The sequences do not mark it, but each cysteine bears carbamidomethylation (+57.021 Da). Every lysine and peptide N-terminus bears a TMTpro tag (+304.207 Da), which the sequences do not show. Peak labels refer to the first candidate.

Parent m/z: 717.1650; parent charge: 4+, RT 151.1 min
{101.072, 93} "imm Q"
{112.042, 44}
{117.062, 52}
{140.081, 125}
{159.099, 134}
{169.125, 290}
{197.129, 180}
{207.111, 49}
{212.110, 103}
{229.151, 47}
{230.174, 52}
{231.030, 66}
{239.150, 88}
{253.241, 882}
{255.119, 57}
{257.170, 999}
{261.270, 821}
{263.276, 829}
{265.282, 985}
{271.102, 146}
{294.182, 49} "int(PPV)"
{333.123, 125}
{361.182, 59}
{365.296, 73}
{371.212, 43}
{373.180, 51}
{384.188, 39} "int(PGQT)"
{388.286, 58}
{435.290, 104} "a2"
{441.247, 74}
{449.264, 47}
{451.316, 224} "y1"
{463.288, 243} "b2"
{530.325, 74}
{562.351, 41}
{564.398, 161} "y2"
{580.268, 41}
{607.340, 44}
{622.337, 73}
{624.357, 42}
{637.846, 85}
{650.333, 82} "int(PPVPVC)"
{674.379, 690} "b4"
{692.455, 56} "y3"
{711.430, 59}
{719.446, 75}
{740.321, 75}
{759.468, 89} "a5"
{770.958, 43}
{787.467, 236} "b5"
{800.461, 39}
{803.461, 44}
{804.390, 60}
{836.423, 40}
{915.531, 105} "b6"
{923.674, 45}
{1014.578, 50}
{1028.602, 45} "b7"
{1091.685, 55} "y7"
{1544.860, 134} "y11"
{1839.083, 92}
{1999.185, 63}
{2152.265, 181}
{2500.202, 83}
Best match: SAPNIQLPPVPVCPGQTLQLK
Reliability: confident
PTMs: only the fixed ones
Chemical formula: C117[13C]14H219N29[15N]4O35S
Error: -4.7 ppm
Intensity explained: 24%
Bond coverage: 10 of 20
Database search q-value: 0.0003
Measured neutral mass: 2864.631 Da

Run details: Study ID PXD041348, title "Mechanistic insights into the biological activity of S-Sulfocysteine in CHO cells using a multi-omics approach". The analysed material came from Cricetulus griseus. The sample: run type: fraction series; strain: CHO-K1 GS; material: cells; extract: tryptic peptides, high pH reversed-phase fraction; fraction: fraction 4. Enzyme: trypsin. Mass spectrometer used: timsTOF Pro.